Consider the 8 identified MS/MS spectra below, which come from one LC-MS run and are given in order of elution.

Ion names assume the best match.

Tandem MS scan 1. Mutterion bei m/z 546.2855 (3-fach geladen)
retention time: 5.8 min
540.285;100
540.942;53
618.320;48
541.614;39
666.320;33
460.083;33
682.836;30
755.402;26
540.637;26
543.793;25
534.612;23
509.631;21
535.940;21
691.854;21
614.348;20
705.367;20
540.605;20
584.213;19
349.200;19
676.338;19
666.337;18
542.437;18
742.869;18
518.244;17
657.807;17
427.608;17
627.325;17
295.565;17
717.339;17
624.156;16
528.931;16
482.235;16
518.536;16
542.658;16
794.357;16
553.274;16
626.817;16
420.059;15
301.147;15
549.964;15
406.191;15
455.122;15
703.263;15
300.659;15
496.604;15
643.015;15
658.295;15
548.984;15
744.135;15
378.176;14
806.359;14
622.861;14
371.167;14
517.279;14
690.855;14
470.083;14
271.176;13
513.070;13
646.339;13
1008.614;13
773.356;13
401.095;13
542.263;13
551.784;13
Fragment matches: 517.279 = y_4, 618.320 = y_5 +T, 626.817 = y_10(2+), 690.855 = y_11(2+) +Q, 627.325 = b_5, 271.176 = y_2-NH3, 300.659 = y_5-H2O(2+), 301.147 = y_5-NH3(2+), 482.235 = b_4-NH3, 773.356 = b_6-NH3, 551.784 = b_9-H2O(2+), 666.320 = b_11-H2O(2+), 540.285 = precursor-H2O(3+), 540.605 = precursor-NH3(3+), 371.167 = internal-QNQ
ID: QKQNQYTKTNDIR, probability 90%

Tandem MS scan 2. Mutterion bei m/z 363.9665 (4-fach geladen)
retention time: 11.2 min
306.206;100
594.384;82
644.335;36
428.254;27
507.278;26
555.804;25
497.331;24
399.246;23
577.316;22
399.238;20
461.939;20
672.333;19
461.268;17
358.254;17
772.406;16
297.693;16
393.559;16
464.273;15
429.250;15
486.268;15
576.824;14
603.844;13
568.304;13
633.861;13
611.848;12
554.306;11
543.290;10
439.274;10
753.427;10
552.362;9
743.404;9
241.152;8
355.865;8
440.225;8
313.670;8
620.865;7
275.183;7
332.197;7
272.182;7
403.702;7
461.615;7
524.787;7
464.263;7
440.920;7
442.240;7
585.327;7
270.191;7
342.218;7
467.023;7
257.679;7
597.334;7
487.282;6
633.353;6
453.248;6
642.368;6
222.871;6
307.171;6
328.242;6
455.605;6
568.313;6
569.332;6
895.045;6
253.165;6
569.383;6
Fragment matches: 358.254 = y_3 +ARL-(-0.98), 257.679 = y_4(2+) +R, 306.206 = y_5(2+) +P, 399.238 = y_7(2+) +GE, 507.278 = y_9(2+) +TD, 585.327 = y_10(2+) +R, 428.254 = y_11(3+) +L, 461.268 = y_12(3+) +V, 270.191 = y_2-NH3, 497.331 = y_4-NH3, 594.384 = y_5-NH3, 297.693 = y_5-NH3(2+), 633.353 = y_11-NH3(2+), 440.225 = internal-GEPR
ID: AVLRTDGEPRARL-(-0.98), probability 99%

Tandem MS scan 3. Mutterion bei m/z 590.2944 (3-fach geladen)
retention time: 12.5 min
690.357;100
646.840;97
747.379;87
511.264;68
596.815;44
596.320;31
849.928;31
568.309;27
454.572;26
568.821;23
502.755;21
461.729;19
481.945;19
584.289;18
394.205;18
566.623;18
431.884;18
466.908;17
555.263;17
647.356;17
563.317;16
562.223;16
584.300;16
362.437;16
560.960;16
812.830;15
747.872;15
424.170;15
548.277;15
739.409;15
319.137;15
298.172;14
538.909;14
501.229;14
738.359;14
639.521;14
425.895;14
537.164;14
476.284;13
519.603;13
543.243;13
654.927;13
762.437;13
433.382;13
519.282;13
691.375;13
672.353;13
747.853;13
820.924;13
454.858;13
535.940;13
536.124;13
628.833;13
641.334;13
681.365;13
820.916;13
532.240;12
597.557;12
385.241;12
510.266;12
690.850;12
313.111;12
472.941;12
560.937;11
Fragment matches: 476.284 = y_4, 563.317 = y_5 +S, 394.205 = y_7(2+) +SH, 511.264 = y_9(2+) +PH, 596.320 = y_11(2+) +GL, 646.840 = y_12(2+) +T, 690.357 = y_13(2+) +S, 747.379 = y_14(2+) +N, 820.916 = y_15(2+) +F, 502.755 = y_9-NH3(2+), 584.289 = precursor-H2O(3+)
ID: AGFNSTGLPHSHSTTRV, probability 99%

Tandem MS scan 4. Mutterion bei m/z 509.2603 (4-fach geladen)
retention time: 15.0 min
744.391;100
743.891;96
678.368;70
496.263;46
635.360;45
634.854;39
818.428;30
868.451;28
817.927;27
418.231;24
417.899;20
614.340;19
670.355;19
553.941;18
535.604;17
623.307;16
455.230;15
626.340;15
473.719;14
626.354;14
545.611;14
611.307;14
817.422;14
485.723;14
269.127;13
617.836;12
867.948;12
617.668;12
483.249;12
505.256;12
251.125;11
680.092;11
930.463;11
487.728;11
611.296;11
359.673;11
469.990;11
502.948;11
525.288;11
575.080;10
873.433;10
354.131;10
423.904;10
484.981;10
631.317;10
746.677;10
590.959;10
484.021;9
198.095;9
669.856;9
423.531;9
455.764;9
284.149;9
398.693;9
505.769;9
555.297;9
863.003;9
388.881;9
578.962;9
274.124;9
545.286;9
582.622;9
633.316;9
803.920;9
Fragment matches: 634.854 = y_10(2+), 678.368 = y_11(2+) +S, 743.891 = y_12(2+) +M, 496.263 = y_12(3+), 817.422 = y_13(2+) +F, 545.286 = y_13(3+), 867.948 = y_14(2+) +T, 578.962 = y_14(3+), 626.340 = y_10-NH3(2+), 669.856 = y_11-NH3(2+), 635.360 = y_10(2+) isotope, 744.391 = y_12(2+) isotope, 817.927 = y_13(2+) isotope, 818.428 = y_13(2+) 2nd isotope
ID: NANTFMSPQQRWRAKAQ, probability 90%

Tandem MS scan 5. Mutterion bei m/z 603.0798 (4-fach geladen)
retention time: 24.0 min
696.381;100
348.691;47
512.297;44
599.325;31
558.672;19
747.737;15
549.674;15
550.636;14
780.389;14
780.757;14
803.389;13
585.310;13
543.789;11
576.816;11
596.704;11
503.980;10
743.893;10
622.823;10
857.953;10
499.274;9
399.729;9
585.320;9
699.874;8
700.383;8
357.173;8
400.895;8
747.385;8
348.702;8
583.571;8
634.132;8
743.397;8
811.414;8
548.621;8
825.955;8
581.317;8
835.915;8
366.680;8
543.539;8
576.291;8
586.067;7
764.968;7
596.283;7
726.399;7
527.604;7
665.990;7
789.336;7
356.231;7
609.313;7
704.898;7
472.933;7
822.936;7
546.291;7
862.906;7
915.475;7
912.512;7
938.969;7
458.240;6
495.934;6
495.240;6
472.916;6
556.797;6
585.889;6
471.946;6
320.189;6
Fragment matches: 512.297 = y_4, 599.325 = y_5 +S, 696.381 = y_6 +P, 348.691 = y_6(2+), 811.414 = y_7 +D, 747.737 = y_20(3+), 585.310 = y_21(4+) +P, 915.475 = b_9, 458.240 = b_9(2+), 699.874 = b_13(2+), 743.397 = b_14(2+) +S, 495.934 = b_14(3+), 581.317 = y_5-H2O, 356.231 = internal-LKN, 743.893 = b_14(2+) isotope
ID: APSGRM(+15.99)SVLKNLQSLDPSHRIS, probability 90%

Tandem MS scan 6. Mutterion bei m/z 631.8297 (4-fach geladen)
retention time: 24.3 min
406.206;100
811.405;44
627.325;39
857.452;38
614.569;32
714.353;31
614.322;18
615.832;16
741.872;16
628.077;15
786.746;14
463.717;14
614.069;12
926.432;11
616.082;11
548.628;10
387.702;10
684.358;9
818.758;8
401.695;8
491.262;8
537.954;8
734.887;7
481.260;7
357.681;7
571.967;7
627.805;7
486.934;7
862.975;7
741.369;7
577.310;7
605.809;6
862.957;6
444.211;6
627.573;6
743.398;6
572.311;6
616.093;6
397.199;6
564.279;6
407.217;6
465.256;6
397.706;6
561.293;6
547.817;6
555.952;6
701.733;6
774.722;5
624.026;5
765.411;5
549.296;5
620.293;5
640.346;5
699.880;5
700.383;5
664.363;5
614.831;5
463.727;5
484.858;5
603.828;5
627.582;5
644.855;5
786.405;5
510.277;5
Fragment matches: 627.325 = y_5, 714.353 = y_6 +S, 357.681 = y_6(2+), 811.405 = y_7 +P, 406.206 = y_7(2+), 926.432 = y_8 +D, 463.717 = y_8(2+), 627.805 = y_11(2+) +QSL, 684.358 = y_12(2+) +L, 741.369 = y_13(2+) +N, 614.069 = y_22(4+), 401.695 = b_8(2+), 699.880 = b_13(2+), 743.398 = b_14(2+) +S, 857.452 = b_16(2+) +LD, 571.967 = b_16(3+), 397.199 = y_7-H2O(2+), 734.887 = b_14-NH3(2+), 615.832 = precursor-CH4SO(4+), 627.573 = precursor-NH3(4+), 444.211 = internal-QSLD, 614.322 = y_22(4+) isotope, 614.569 = y_22(4+) 2nd isotope, 616.082 = precursor-CH4SO(4+) isotope, 700.383 = b_13(2+) isotope
ID: APSGRM(+15.99)SVLKNLQSLDPSHRISD, probability 90%

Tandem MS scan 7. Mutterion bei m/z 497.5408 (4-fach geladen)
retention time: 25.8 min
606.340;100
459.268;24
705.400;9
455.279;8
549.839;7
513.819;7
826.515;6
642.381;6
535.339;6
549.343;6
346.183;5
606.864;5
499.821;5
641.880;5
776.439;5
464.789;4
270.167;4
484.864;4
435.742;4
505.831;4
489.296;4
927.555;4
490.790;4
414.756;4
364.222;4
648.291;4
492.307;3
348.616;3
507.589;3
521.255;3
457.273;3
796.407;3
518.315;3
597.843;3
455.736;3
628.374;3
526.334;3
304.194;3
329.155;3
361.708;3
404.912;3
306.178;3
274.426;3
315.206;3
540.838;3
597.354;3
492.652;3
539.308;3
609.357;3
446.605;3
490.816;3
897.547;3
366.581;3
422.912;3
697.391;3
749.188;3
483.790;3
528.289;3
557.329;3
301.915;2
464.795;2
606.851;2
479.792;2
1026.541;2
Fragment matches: 346.183 = y_3 +RNG, 459.268 = y_4 +L, 606.340 = y_5 +F, 705.400 = y_6 +V, 776.439 = y_7 +A, 364.222 = b_6(2+), 826.515 = b_7 +V, 927.555 = b_8 +T, 513.819 = b_9(2+) +V, 549.343 = b_10(2+) +A, 641.880 = b_12(2+) +NA, 329.155 = y_3-NH3, 455.279 = b_8-H2O(2+), 597.354 = b_11-H2O(2+), 597.843 = b_11-NH3(2+), 642.381 = b_12(2+) isotope
ID: KKNKDIVTVANAVFLRNG, probability 99%

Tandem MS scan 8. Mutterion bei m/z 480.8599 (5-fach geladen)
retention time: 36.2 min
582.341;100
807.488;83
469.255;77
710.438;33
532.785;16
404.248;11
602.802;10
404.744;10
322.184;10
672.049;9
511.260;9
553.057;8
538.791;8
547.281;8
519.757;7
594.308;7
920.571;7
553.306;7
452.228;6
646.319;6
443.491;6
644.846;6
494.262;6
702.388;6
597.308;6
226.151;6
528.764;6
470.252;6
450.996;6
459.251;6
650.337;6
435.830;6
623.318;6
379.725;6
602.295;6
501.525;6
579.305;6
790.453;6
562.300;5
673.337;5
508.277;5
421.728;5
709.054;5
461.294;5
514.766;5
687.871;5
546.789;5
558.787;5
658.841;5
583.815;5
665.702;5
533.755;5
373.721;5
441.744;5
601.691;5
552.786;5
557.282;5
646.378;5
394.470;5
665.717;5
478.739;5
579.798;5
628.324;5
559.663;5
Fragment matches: 322.184 = y_2 +FR, 469.255 = y_3 +F, 582.341 = y_4 +L, 710.438 = y_5 +K, 807.488 = y_6 +P, 404.248 = y_6(2+), 920.571 = y_7 +L, 559.663 = y_13(3+), 452.228 = y_3-NH3
ID: (+42.01)-MNTSFTRKSHTFLPKLFFR, probability 90%

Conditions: The sample was prepared from Mus musculus. Sample details: material: hippocampus; extract: endogenous peptide extract. The samples were not digested with a protease. These spectra were measured on timsTOF HT.